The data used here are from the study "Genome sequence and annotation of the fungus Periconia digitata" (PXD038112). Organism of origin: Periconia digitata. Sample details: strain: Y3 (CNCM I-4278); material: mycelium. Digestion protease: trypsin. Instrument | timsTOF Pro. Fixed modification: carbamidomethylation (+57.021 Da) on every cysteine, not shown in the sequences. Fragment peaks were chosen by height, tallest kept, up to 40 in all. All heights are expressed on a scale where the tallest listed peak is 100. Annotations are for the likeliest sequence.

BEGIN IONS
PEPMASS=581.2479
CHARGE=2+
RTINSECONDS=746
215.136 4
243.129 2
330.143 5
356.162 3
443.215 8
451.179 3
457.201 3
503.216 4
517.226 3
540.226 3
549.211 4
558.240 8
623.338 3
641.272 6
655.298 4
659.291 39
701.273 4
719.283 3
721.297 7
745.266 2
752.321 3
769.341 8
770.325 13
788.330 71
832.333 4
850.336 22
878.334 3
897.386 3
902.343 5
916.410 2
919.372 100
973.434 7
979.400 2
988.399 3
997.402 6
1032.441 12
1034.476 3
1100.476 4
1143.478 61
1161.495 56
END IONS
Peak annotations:
443.22: y3 +MHR
558.24: y4 +D
659.29: y5 +T
330.14: y5²⁺
788.33: y6 +E
919.37: y7 +M
1032.44: y8 +L
243.13: b2 +EL
503.22: b4 +ME
719.28: b6 +TD
850.34: b7 +M
540.23: y4-H2O
641.27: y5-H2O
770.33: y6-H2O
902.34: y7-NH3
451.18: y7-H2O²⁺
356.16: b3-H2O
701.27: b6-H2O
832.33: b7-H2O
215.14: a2
1161.50: prec
Candidate sequences: {"ELMETDMHR": "99%"}
Modifications: none
Elemental formula: C46H76N14O17S2
Monoisotopic mass: 1160.4954 Da
Mass error: -12.2 ppm
Bonds covered: 7 of 8
Source protein: Mitogen-activated protein kinase (PDIGIT_LOCUS8153, A0A9W4XRP6)
Protein positions: 103-111
Species: Periconia digitata
Order not shown by the fragments: H8-R9